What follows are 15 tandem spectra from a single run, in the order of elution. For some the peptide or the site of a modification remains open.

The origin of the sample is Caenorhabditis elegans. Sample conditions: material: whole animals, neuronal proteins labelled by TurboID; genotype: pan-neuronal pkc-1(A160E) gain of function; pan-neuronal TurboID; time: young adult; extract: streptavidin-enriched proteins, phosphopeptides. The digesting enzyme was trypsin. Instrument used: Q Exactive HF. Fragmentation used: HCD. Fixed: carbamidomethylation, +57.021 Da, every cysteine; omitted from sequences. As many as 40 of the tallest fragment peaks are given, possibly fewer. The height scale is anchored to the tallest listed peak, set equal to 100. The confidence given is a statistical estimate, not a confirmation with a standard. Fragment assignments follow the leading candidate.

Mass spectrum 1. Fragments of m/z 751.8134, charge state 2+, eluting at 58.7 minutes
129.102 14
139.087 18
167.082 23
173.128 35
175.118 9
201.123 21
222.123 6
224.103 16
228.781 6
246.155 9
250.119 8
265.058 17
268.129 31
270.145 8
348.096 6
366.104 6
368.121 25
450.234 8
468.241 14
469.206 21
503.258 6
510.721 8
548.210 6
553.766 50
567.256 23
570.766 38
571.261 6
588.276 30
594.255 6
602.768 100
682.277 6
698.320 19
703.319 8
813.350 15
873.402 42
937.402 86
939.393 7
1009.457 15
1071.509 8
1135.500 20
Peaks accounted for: 175.12 (y1) | 567.26 (y5) | 682.28 (y6) | 937.40 (y9) | 469.21 (y9 2+) | 1135.50 (y11) | 201.12 (b2) | 368.12 (b3) | 503.26 (y5-CH4SO) | 873.40 (y9-CH4SO) | 510.72 (y10-H2O 2+) | 1071.51 (y11-CH4SO) | 602.77 (y12-H3PO4 2+) | 270.15 (b3-H3PO4) | 468.24 (b5-H3PO4) | 548.21 (b5-H2O) | 173.13 (a2) | 265.06 (int(S(+79.97)P)) | 348.10 (int(S(+79.97)PT-H2O)) | 366.10 (int(S(+79.97)PT))
Best candidate: TVS(+79.97)PTPSADSM(+15.99)ASR - fairly high, 90%
Theoretical neutral mass: 1501.6120 Da
Intensity explained: 58%
Protein match: Protein clarinet (cla-1, W6RTA4)
Stretches of unproven order: T1-V2, P4-T5, P6-A8, S10-S13

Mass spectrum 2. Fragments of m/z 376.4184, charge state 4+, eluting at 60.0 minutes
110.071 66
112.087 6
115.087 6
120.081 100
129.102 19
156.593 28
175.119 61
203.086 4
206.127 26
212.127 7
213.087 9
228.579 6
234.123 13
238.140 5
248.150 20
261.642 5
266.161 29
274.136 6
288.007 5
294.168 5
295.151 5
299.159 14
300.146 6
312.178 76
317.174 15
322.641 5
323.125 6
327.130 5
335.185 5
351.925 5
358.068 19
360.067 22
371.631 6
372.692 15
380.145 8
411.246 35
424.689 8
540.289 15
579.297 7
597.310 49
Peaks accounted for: 175.12 (y1) | 312.18 (y2) | 156.59 (y2 2+) | 411.25 (y3) | 206.13 (y3 2+) | 540.29 (y4) | 597.31 (y5) | 299.16 (y5 2+) | 372.69 (y6 2+) | 266.16 (b2) | 323.13 (b5 2+) | 380.15 (b6 2+) | 294.17 (y2-H2O) | 295.15 (y2-NH3) | 261.64 (y4-H2O 2+) | 579.30 (y5-H2O) | 248.15 (b2-H2O) | 335.19 (b3-H3PO4) | 274.14 (b5-H3PO4 2+) | 371.63 (b6-NH3 2+) | 351.93 (precursor-H3PO4 4+) | 213.09 (int(PD)) | 327.13 (int(PDN)) | 110.07 (imm. H) | 112.09 (imm. R-NH3) | 120.08 (imm. F)
Best candidate: HKS(+79.97)PDNFGEVHR - high, 99%
Theoretical neutral mass: 1501.6463 Da
Intensity explained: 81%
Protein match: NFX1-type zinc finger-containing protein 1 homolog (znfx-1, E9P860)
Stretches of unproven order: H1-K2, S3-D5

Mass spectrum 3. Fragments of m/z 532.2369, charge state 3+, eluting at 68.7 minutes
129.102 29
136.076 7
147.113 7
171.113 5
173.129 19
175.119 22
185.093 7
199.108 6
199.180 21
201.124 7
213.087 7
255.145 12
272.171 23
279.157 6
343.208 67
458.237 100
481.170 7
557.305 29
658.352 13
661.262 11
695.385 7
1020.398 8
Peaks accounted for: 175.12 (y1) | 272.17 (y2) | 343.21 (y3) | 458.24 (y4) | 557.31 (y5) | 279.16 (y5 2+) | 658.35 (y6) | 199.11 (b2) | 481.17 (b4) | 255.15 (y2-NH3) | 661.26 (b6-H2O) | 1020.40 (b9-H2O) | 171.11 (a2) | 173.13 (int(TV-CO)) | 201.12 (int(TV))
Best candidate: TPTT(+79.97)PTEETVDAPR - low, 55%; alternatively TPT(+79.97)TPTEETVDAPR - very low, 20%; alternatively T(+79.97)PTTPTEETVDAPR - very low, 15%; alternatively TPTTPT(+79.97)EETVDAPR - very low, 5%

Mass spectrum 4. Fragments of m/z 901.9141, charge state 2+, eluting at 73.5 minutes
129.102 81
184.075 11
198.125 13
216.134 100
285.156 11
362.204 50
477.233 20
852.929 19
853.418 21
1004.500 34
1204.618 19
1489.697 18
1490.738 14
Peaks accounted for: 362.20 (y4) | 477.23 (y5) | 1004.50 (y10) | 1204.62 (y12) | 216.13 (b2) | 129.10 (y1-H2O) | 198.13 (b2-H2O) | 285.16 (b3-H3PO4) | 852.93 (precursor-H3PO4 2+)
Best candidate: SKS(+79.97)SESINSLNVDGSAK - medium, 70%; alternatively SKSS(+79.97)ESINSLNVDGSAK - very low, 15%; alternatively other - very low, 15%
Protein match: Phosphatidylinositol-3,5-bisphosphate 3-phosphatase MTMR3 (mtm-3, Q22712)

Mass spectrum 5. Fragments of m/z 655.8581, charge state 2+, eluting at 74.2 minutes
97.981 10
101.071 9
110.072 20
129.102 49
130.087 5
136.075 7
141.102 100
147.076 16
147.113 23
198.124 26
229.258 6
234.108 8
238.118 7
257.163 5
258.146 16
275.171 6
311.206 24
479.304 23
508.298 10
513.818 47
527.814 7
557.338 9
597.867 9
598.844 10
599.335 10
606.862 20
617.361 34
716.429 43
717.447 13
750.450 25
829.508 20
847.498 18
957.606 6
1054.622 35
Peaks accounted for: 147.11 (y1) | 275.17 (y2) | 617.36 (y5) | 716.43 (y6) | 829.51 (y7) | 957.61 (y8) | 479.30 (y8 2+) | 129.10 (y1-H2O) | 130.09 (y1-NH3) | 258.15 (y2-NH3) | 513.82 (y9-H3PO4 2+) | 557.34 (y10-H3PO4 2+) | 606.86 (precursor-H3PO4 2+) | 101.07 (imm. Q)
Best candidate: VSS(+79.97)KLVTLQQK - fairly high, 85%; alternatively VS(+79.97)SKLVTLQQK - very low, 10%
Theoretical neutral mass: 1309.7007 Da
Intensity explained: 46%
Protein match: Phospholipid/glycerol acyltransferase domain-containing protein (acl-5, Q21812)
Stretches of unproven order: V1-S3, T7-Q9

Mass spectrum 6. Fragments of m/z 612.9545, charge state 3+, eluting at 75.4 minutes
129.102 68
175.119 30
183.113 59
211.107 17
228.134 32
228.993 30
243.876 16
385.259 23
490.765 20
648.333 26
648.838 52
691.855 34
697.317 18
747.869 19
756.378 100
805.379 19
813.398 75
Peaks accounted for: 175.12 (y1) | 385.26 (y3) | 697.32 (y12 2+) | 805.38 (y14 2+) | 228.13 (b2) | 490.77 (y9-H3PO4 2+) | 648.33 (y12-H3PO4 2+) | 691.86 (y13-H3PO4 2+) | 756.38 (y14-H3PO4 2+) | 813.40 (y15-H3PO4 2+) | 211.11 (b2-NH3)
Best candidate: LNESSDIDRSPAS(+79.97)PLR - low, 55%; alternatively LNESSDIDRS(+79.97)PASPLR - very low, 35%
Protein match: KH domain-containing protein akap-1 (akap-1, Q09285)

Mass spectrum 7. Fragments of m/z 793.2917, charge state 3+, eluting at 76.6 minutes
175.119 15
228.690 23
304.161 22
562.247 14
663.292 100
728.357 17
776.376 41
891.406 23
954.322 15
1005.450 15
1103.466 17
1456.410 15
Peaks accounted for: 175.12 (y1) | 304.16 (y2) | 562.25 (y4) | 663.29 (y5) | 776.38 (y6) | 891.41 (y7) | 1005.45 (y8)
Best candidate: GEHDS(+79.97)SFDDSTDNDLTEEER - very low, 25%; alternatively GEHDSSFDDS(+79.97)TDNDLTEEER - very low, 25%; alternatively GEHDSS(+79.97)FDDSTDNDLTEEER - very low, 25%; alternatively GEHDSSFDDST(+79.97)DNDLTEEER - very low, 10%
Protein match: Prion-like-(Q/N-rich)-domain-bearing protein (pqn-27, O02238)

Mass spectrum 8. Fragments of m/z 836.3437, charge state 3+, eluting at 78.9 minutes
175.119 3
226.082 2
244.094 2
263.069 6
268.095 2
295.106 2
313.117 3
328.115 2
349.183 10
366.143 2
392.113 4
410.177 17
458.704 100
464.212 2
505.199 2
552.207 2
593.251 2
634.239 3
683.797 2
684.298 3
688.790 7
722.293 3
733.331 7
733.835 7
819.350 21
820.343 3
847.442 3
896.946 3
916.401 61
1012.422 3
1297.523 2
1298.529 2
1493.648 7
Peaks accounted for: 175.12 (y1) | 349.18 (y3) | 464.21 (y4) | 593.25 (y5) | 722.29 (y6) | 819.35 (y7) | 410.18 (y7 2+) | 916.40 (y8) | 458.70 (y8 2+) | 263.07 (b2) | 392.11 (b3) | 505.20 (b4) | 634.24 (b5) | 1012.42 (b8) | 328.12 (b3-CH4SO) | 1297.52 (b11-H3PO4) | 1493.65 (b13-H3PO4) | 1298.53 (b11-H3PO4 iso1)
Best candidate: M(+15.99)DELEKYSSES(+79.97)PVPPEEDSSR - medium, 80%; alternatively M(+15.99)DELEKYSS(+79.97)ESPVPPEEDSSR - very low, 15%
Protein match: AO13 ankyrin (unc-44, Q17343)

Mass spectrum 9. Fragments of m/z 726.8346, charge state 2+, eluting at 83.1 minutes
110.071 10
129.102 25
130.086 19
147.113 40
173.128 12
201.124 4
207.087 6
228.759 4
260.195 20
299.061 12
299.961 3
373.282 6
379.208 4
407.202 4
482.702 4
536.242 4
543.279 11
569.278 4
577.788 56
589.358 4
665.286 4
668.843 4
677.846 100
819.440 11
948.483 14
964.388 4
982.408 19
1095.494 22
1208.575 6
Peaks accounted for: 147.11 (y1) | 260.20 (y2) | 373.28 (y3) | 589.36 (y5) | 819.44 (y7) | 948.48 (y8) | 543.28 (y9 2+) | 201.12 (b2) | 129.10 (y1-H2O) | 130.09 (y1-NH3) | 577.79 (y10-H3PO4 2+) | 407.20 (b4-H3PO4) | 536.24 (b5-H3PO4) | 665.29 (b6-H3PO4) | 982.41 (b9-H3PO4) | 1095.49 (b10-H3PO4) | 1208.58 (b11-H3PO4) | 173.13 (a2) | 677.85 (precursor-H3PO4 2+) | 110.07 (imm. H)
Best candidate: SLS(+79.97)HEETSELLK - high, 98%
Theoretical neutral mass: 1451.6545 Da
Intensity explained: 90%
Protein match: Importin subunit alpha-1 (ima-1, Q22560)
Stretches of unproven order: S1-L2, E6-T7, S8-E9

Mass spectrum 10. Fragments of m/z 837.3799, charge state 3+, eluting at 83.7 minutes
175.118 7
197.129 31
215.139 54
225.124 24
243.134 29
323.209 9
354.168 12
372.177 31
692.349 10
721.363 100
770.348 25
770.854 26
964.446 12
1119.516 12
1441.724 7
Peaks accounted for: 175.12 (y1) | 692.35 (y5) | 770.35 (y13 2+) | 243.13 (b2) | 372.18 (b3) | 1119.52 (y10-H3PO4) | 1441.72 (y13-H3PO4) | 721.36 (y13-H3PO4 2+) | 964.45 (y17-H3PO4 2+) | 225.12 (b2-H2O) | 354.17 (b3-H2O) | 215.14 (a2) | 323.21 (int(PPK)) | 770.85 (y13 2+ iso1)
Best candidate: EIEIEQNDPPKSVS(+79.97)GDNFQQR - low, 50%; alternatively EIEIEQNDPPKS(+79.97)VSGDNFQQR - very low, 35%
Protein match: Moesin/ezrin/radixin homolog 1 (frm-3, O17905)

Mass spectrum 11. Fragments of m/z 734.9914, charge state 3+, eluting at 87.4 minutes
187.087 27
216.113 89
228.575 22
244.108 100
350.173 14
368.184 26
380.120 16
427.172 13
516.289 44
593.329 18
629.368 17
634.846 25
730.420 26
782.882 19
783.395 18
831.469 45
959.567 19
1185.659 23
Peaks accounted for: 516.29 (y5) | 629.37 (y6) | 730.42 (y7) | 831.47 (y8) | 959.57 (y9) | 1185.66 (y11) | 593.33 (y11 2+) | 244.11 (b2) | 634.85 (y12-H3PO4 2+) | 427.17 (b4-H3PO4) | 216.11 (a2) | 380.12 (int(PTT(+79.97)))
Best candidate: GWNS(+79.97)NPTT(+79.97)PEKTTINVAGR - fairly high, 90%
Theoretical neutral mass: 2201.9508 Da
Intensity explained: 78%
Protein match: 4Fe-4S ferredoxin-type domain-containing protein (cid-1, Q09409)
Stretches of unproven order: G1-W2, N3-T8, P9-E10, N15-R19

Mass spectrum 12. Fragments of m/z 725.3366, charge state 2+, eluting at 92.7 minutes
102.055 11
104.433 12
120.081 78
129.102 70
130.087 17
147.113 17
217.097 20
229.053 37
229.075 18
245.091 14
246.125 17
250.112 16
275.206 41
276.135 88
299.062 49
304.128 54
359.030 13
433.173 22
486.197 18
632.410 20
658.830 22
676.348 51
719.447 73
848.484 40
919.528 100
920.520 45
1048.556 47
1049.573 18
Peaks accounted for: 147.11 (y1) | 275.21 (y2) | 632.41 (y5) | 719.45 (y6) | 848.48 (y7) | 919.53 (y8) | 1048.56 (y9) | 129.10 (y1-H2O) | 130.09 (y1-NH3) | 304.13 (b3-H3PO4) | 433.17 (b4-H3PO4) | 676.35 (precursor-H3PO4 2+) | 102.06 (imm. E) | 120.08 (imm. F)
Best candidate: SS(+79.97)FEAESPFLKK - low, 50%; alternatively S(+79.97)SFEAESPFLKK - low, 45%
Protein match: Protein PAT1 homolog 1 (patr-1, Q20374)

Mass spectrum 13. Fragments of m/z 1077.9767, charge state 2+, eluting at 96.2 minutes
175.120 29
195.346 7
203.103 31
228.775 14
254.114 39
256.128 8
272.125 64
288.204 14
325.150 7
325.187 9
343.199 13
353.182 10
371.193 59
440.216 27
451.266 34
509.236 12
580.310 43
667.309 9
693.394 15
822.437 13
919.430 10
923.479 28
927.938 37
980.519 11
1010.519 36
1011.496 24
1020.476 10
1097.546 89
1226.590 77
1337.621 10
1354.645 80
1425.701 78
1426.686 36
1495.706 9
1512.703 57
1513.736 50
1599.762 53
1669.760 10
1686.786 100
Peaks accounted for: 175.12 (y1) | 288.20 (y2) | 451.27 (y3) | 580.31 (y4) | 693.39 (y5) | 822.44 (y6) | 923.48 (y7) | 1010.52 (y8) | 1097.55 (y9) | 1226.59 (y10) | 1354.65 (y11) | 1425.70 (y12) | 1512.70 (y13) | 1599.76 (y14) | 1686.79 (y15) | 203.10 (b2) | 1337.62 (y11-NH3) | 1495.71 (y13-NH3) | 1669.76 (y15-NH3) | 927.94 (y17-H3PO4 2+) | 272.13 (b3-H3PO4) | 371.19 (b4-H3PO4)
Best candidate: TTS(+79.97)VSSSAQESSTEIEYLR - fairly high, 95%
Theoretical neutral mass: 2153.9366 Da
Intensity explained: 77%
Protein match: Dynactin subunit 1 (dnc-1, E2JKZ0)
Stretches of unproven order: S3-V4

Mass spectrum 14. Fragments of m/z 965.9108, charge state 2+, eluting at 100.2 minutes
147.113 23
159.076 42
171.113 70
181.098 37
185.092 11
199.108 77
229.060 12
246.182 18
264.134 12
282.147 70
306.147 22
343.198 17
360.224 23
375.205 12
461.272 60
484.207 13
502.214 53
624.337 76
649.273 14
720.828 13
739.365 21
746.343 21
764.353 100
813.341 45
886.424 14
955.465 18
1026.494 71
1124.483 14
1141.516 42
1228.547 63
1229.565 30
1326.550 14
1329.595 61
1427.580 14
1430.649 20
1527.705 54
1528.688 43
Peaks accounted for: 147.11 (y1) | 246.18 (y2) | 360.22 (y3) | 461.27 (y4) | 624.34 (y5) | 739.37 (y6) | 886.42 (y7) | 1124.48 (y9) | 1326.55 (y11) | 1427.58 (y12) | 813.34 (y14 2+) | 159.08 (b2) | 306.15 (b3) | 343.20 (y3-NH3) | 955.47 (y8-H3PO4) | 1026.49 (y9-H3PO4) | 1141.52 (y10-H3PO4) | 1228.55 (y11-H3PO4) | 1329.60 (y12-H3PO4) | 1430.65 (y13-H3PO4) | 1527.71 (y14-H3PO4) | 764.35 (y14-H3PO4 2+) | 171.11 (int(PT-CO)) | 181.10 (int(PT-H2O)) | 199.11 (int(PT)) | 502.21 (int(PTTSD))
Best candidate: SAFPTTSDAS(+79.97)FDYTNVK - high, 99%
Theoretical neutral mass: 1929.8034 Da
Intensity explained: 81%
Protein match: glutamate synthase (NADH) (CELE_W07E11.1, K8F7V7)
Stretches of unproven order: S1-A2, P4-T5, S7-D8, A9-S10

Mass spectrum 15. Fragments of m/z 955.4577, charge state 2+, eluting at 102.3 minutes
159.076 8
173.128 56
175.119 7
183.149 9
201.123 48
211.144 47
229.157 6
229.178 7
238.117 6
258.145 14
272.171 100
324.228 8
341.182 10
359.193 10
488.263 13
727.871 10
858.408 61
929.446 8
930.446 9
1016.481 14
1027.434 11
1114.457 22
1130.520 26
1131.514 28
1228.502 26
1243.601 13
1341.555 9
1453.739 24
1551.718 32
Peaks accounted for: 175.12 (y1) | 272.17 (y2) | 1027.43 (y9) | 1114.46 (y10) | 1228.50 (y11) | 1551.72 (y14) | 201.12 (b2) | 258.15 (b3) | 359.19 (b4) | 488.26 (y4-H3PO4) | 858.41 (y8-H3PO4) | 929.45 (y9-H3PO4) | 1016.48 (y10-H3PO4) | 1130.52 (y11-H3PO4) | 1243.60 (y12-H3PO4) | 341.18 (b4-H2O) | 1453.74 (b15-H2O) | 173.13 (a2) | 159.08 (int(GT)) | 183.15 (int(PL-CO)) | 211.14 (int(PL)) | 324.23 (int(PLI)) | 930.45 (y9-H3PO4 iso1) | 1131.51 (y11-H3PO4 iso1)
Best candidate: TVGTPLINSAPTGDFS(+79.97)PR - high, 99%
Theoretical neutral mass: 1908.8983 Da
Intensity explained: 94%
Protein match: Mediator of RNA polymerase II transcription subunit 4 (mdt-4, Q23523)
Stretches of unproven order: T1-V2, P5-I7, A10-S16